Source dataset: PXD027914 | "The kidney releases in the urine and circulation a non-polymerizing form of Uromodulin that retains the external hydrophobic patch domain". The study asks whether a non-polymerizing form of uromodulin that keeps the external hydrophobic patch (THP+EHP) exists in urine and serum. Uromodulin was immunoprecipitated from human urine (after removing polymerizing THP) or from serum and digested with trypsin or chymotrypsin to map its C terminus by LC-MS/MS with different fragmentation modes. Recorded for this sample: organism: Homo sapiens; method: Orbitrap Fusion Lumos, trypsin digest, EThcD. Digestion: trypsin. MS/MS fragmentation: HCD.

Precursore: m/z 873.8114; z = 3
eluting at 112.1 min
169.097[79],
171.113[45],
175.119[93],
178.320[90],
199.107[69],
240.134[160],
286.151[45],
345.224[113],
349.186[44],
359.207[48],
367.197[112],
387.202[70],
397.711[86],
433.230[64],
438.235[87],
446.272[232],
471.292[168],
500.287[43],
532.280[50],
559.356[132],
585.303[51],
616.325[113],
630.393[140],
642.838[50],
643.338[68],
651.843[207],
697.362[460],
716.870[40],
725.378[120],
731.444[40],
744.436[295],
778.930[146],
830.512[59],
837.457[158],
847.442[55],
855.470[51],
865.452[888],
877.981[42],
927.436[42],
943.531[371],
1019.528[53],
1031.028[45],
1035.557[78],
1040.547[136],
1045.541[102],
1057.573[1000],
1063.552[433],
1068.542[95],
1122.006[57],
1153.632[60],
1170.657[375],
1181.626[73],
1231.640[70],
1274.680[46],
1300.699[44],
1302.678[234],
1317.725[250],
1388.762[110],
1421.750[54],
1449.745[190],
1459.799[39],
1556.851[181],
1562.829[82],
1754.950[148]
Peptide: ERPVTNPAPTPAAFINAQNAITGLR [0.90]
Chemical formula: C115H187N35O35
Precursor mass error: +7.4 ppm
Backbone bonds with an ion: 17 of 24
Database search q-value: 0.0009
Observed mass: 2618.412 Da
Residues whose order the peaks leave open: E1-R2, P3-N6, P9-T10, A17-Q18, G23-L24
Peak annotations:
m/z 169.097: PA internal
m/z 171.113: GL internal
m/z 175.119: y1
m/z 199.107: PT internal
m/z 240.134: PAA internal
m/z 286.151: b2
m/z 345.224: y3
m/z 349.186: b6^2
m/z 367.197: PAPT internal
m/z 387.202: PAAF internal
m/z 397.711: b7^2
m/z 433.230: b8^2
m/z 438.235: PTPAA internal
m/z 446.272: y4
m/z 500.287: PAAFI internal
m/z 532.280: b10^2
m/z 559.356: y5
m/z 585.303: PTPAAF internal
m/z 616.325: b12^2
m/z 630.393: y6
m/z 642.838: b13-18^2
m/z 643.338: b13-18^2 13C
m/z 651.843: b13^2
m/z 697.362: b6
m/z 716.870: b14-17^2
m/z 725.378: b14^2
m/z 744.436: y7
m/z 778.930: y15^2
m/z 837.457: a8
m/z 847.442: b8-18
m/z 855.470: y8-17
m/z 865.452: b8
m/z 877.981: y17^2
m/z 943.531: y9
m/z 1031.028: b20^2
m/z 1035.557: a10
m/z 1040.547: y10-17
m/z 1045.541: b10-18
m/z 1057.573: y10
m/z 1063.552: b10
m/z 1153.632: y11-17
m/z 1170.657: y11
m/z 1231.640: b12
m/z 1274.680: a13
m/z 1300.699: y12-17
m/z 1302.678: b13
m/z 1317.725: y12
m/z 1388.762: y13
m/z 1421.750: a14
m/z 1449.745: b14
m/z 1459.799: y14
m/z 1556.851: y15
m/z 1562.829: b15
m/z 1754.950: y17